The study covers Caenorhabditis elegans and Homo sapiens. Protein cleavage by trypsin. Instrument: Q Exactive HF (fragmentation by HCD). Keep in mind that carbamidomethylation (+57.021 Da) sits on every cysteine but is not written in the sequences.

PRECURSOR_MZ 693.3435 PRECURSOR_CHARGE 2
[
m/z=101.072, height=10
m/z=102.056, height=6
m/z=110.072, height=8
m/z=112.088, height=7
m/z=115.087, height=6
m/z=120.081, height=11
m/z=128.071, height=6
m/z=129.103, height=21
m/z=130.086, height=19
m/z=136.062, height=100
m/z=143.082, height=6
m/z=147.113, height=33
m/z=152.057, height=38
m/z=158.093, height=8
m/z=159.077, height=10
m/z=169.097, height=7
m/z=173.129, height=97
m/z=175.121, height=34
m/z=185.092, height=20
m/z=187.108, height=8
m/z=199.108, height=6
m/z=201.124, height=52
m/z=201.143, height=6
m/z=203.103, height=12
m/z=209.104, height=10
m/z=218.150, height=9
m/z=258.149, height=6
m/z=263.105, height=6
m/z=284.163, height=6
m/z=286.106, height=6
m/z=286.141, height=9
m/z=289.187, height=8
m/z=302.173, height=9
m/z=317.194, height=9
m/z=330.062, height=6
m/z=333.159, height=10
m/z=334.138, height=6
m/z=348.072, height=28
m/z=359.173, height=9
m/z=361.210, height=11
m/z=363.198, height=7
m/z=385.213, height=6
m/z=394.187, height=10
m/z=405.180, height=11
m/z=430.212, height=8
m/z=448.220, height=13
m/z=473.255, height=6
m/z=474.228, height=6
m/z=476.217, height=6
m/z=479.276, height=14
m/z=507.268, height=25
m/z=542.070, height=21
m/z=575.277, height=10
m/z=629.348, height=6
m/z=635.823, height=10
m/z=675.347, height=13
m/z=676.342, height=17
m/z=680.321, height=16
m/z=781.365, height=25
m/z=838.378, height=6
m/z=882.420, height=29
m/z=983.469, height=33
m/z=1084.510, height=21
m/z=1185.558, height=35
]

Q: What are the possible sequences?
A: TVTTTTTSTETSR
Probability correct: 99%

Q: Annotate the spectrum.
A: 102.056 -> immonium E; 112.088 -> immonium R-NH3; 158.093 -> y(1)-NH3; 173.129 -> a(2); 175.121 -> y(1); 201.124 -> b(2); 284.163 -> b(3)-H2O; 302.173 -> b(3); 363.198 -> y(3); 385.213 -> b(4)-H2O; 474.228 -> y(4)-H2O; 575.277 -> y(5)-H2O; 680.321 -> y(6); 781.365 -> y(7); 882.420 -> y(8); 983.469 -> y(9); 1084.510 -> y(10); 1185.558 -> y(11)